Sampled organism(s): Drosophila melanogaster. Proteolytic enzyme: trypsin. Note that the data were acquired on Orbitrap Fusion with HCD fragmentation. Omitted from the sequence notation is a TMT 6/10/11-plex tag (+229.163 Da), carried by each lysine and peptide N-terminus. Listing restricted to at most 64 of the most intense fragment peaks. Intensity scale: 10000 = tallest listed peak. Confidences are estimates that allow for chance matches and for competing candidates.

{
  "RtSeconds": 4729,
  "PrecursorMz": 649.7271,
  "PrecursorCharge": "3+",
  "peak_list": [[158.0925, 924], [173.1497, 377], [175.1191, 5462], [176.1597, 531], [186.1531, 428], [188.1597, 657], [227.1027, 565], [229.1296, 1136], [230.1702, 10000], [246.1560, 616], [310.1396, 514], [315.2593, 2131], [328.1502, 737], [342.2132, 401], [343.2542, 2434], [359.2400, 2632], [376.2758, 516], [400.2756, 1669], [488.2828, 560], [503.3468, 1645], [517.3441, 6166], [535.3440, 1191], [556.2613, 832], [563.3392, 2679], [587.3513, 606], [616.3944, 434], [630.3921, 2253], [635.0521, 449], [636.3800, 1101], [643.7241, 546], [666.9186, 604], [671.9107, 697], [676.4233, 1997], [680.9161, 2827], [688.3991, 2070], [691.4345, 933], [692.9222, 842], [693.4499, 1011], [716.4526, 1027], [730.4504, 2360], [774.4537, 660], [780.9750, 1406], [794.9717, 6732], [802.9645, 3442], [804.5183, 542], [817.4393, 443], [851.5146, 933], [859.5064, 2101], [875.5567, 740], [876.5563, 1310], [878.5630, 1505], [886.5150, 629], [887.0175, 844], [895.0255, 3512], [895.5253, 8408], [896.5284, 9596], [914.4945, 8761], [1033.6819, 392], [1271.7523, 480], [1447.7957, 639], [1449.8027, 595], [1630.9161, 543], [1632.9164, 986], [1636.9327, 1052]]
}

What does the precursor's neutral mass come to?
Mass (neutral) 1946.159 Da, computed as (m/z − 1.00728) × 3.

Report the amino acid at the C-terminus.
Arginine, symbol R.

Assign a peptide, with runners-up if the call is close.
#1 LGYLKPETVEIAR [0.99]

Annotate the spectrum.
{"y1 +R": 175.1191, "y2 +A": 246.1560, "y3 +I": 359.2400, "y4 +E": 488.2828, "y5 +V": 587.3513, "y6 +T": 688.3991, "y7 +E": 817.4393, "y8 +P": 914.4945, "y9 +K": 1271.7523, "y9++": 636.3800, "y10++ +L": 692.9222, "y11++ +Y": 774.4537, "y12++ +G": 802.9645, "b1 +L": 343.2542, "b2 +G": 400.2756, "b3 +Y": 563.3392, "b4 +L": 676.4233, "b5 +K": 1033.6819, "b5++": 517.3441, "b7++ +PE": 630.3921, "b8++ +T": 680.9161, "b9++ +V": 730.4504, "b10++ +E": 794.9717, "b11++ +I": 851.5146, "y1-NH3": 158.0925, "y2-NH3": 229.1296, "y3-NH3": 342.2132, "b8-H2O++": 671.9107, "a1": 315.2593, "a3": 535.3440, "precursor-H2O+++": 643.7241, "internal PE": 227.1027, "internal PET-H2O": 310.1396, "internal PET": 328.1502, "internal PETVE": 556.2613, "internal GYLK": 691.4345, "intact tag": 230.1702}

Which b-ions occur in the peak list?
b1, b2, b3, b4, b5, b7, b8, b9, b10 and b11.

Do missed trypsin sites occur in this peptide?
None were missed.

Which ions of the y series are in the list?
y1, y2, y3, y4, y5, y6, y7, y8, y9, y10, y11 and y12.